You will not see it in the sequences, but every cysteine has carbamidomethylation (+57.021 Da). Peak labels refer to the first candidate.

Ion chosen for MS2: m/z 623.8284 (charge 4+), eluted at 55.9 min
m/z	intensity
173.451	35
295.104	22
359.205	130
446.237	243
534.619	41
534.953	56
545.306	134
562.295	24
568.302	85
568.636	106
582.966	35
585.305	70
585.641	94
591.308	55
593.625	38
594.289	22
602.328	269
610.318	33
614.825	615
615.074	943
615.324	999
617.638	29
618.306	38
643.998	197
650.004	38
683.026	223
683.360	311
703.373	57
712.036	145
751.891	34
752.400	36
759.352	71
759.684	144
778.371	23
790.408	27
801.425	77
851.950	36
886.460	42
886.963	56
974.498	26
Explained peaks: y3 +PSR 359.205; y4 +S 446.237; y5 +V 545.306; y6 +G 602.328; y7 +T 703.373; y8 +S 790.408; b14^2 751.891; b15^2 +V 801.425; b15^3 534.619; b16^2 +T 851.950; b16^3 568.302; b19^2 +STG 974.498; b19^3 650.004; b20^3 +V 683.026; b21^3 +S 712.036; y6-17 585.305; b17-18^2 886.460; b15^3+i 534.953; b16^3+i 568.636; b20^3+i 683.360; b17-18^2+i 886.963
Peptide call: RVSSVPSRAQSPSYVTSTGVSPSR, probability 0.90
Elemental formula: C104H174N34O37
Precursor error: +2.6 ppm
Intensity explained: 39%
Taxon: Mus musculus
Neutral mass: 2491.284 Da
Residues the ladder does not order: R1-Y14, P22-R24

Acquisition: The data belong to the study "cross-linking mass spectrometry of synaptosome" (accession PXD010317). The material is from Mus musculus. The sample: run type: fraction series; strain: C57BL/6; material: cerebellum; extract: synaptosome fraction; treatment: DSSO cross-linking; fraction: SCX fraction 19. Digestion: trypsin. Fragmentation: CID; instrument: LTQ Orbitrap Elite.